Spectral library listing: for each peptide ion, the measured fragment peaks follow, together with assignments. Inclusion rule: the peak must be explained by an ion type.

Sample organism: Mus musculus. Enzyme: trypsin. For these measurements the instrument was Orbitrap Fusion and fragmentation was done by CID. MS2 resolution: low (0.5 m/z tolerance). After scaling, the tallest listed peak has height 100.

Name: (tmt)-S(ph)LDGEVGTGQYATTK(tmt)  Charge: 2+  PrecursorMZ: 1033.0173
x:527.19 relInt:5 ion:b3-H3PO4,
x:713.55 relInt:2 ion:b5-H3PO4,
x:984.07 relInt:100 ion:precursor-H3PO4++,
x:1023.90 relInt:6 ion:precursor-H2O++,
x:1254.71 relInt:4 ion:y10,
x:1422.92 relInt:2 ion:y12-H2O,
x:1440.73 relInt:6 ion:y12,
x:1441.92 relInt:1 ion:y12 M+1
Certainty: 0.99

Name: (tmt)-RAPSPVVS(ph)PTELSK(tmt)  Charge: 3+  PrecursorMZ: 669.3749
x:463.41 relInt:3 ion:y2,
x:468.78 relInt:3 ion:b7++,
x:503.51 relInt:13 ion:b8-H3PO4++,
x:636.89 relInt:100 ion:precursor-H3PO4+++,
x:707.16 relInt:2 ion:b11-H2O++,
x:903.41 relInt:6 ion:y6,
x:904.37 relInt:2 ion:y6 M+1
Certainty: 0.95

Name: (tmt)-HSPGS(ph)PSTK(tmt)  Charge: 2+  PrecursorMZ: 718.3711
x:367.28 relInt:3 ion:b1,
x:454.31 relInt:8 ion:b2,
x:661.33 relInt:18 ion:y4,
x:662.37 relInt:1 ion:y4 M+1,
x:669.40 relInt:100 ion:precursor-H3PO4++,
x:677.39 relInt:15 ion:b5-H3PO4,
x:678.54 relInt:5 ion:b5-H3PO4 M+1,
x:709.45 relInt:16 ion:precursor-H2O++,
x:884.52 relInt:2 ion:y7-H3PO4,
x:982.48 relInt:6 ion:y7
Certainty: 0.90
Other candidates: (tmt)-HSPGSPS(ph)TK(tmt) (0.05)